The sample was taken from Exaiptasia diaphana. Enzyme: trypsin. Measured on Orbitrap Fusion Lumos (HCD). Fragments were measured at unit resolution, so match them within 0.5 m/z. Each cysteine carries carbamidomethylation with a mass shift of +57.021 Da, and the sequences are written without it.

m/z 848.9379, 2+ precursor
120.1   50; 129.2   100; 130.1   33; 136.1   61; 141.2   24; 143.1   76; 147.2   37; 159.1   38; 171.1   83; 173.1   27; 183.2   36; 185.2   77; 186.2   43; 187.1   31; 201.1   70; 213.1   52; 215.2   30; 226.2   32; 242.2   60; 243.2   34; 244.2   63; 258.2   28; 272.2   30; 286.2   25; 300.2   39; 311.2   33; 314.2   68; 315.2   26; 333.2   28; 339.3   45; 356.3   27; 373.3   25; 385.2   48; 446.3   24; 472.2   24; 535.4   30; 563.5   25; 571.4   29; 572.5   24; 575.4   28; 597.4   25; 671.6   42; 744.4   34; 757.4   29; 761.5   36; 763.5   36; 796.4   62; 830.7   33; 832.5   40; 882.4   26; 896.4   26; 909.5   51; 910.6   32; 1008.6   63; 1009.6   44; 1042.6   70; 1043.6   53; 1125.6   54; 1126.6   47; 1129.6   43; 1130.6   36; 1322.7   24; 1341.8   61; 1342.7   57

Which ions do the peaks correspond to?
y1-H2O (129.2) | a2 (143.1) | y1 (147.2) | immonium W (159.1) | b2 (171.1) | b3 (242.2) | y2 (333.2) | b4 (356.3) | y3 (446.3) | y4 (575.4) | y11²⁺ (671.6) | y5 (761.5) | y6 (832.5) | y8 (1042.6) | y8 iso1 (1043.6) | y9 (1129.6) | y9 iso1 (1130.6) | y11 (1341.8) | y11 iso1 (1342.7)

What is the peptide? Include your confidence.
AVANPDSPIAWELWK (99%)

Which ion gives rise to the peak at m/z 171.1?
m/z 171.1, ion b2, the first 2 residues (AV), charge 1+.